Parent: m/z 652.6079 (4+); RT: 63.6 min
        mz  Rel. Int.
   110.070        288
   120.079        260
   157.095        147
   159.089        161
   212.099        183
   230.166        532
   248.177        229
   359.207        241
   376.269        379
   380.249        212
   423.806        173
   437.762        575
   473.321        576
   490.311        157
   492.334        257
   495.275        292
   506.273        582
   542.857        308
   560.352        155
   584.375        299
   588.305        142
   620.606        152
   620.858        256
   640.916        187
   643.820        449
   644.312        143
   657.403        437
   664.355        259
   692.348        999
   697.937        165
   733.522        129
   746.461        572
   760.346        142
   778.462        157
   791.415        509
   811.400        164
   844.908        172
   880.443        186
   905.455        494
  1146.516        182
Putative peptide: [TMT6plex]-EFWVNM[Oxidation]PNLM[Oxidation]THLK[TMT6plex]K[TMT6plex] - very high
Elemental formula: C111[13C]12H194N25[15N]3O29S2; Precursor mass error: -11.4 ppm; From protein: SH3-containing GRB2-like protein 3-interacting protein 1 (Sgip1, Q8VD37); Position in protein: 622-636; Species: Mus musculus; Neutral mass: 2606.402 Da; Residues the ladder does not order: P7-M10
Marked peaks:
376.27 → y1 +K[TMT6plex]
733.52 → y2 +K[TMT6plex]
423.81 → y3++ +L
492.33 → y4++ +H
542.86 → y5++ +T
778.46 → y9++
359.21 → b1 +[TMT6plex]-E
506.27 → b2 +F
692.35 → b3 +W
791.42 → b4 +V
905.46 → b5 +N
746.46 → y9-CH4SO++
664.36 → a3
212.10 → internal-PN
110.07 → immonium H
120.08 → immonium F
159.09 → immonium W
230.17 → cleaved tag

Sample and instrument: The sample was taken from Mus musculus. The sample: run type: fraction series; material: striatum; mixed conditions: vehicle + L-dopa and sitagliptin + L-dopa; fraction: fraction 05. Protease used: trypsin. Precursors were fragmented using HCD; instrument: Orbitrap Exploris 240.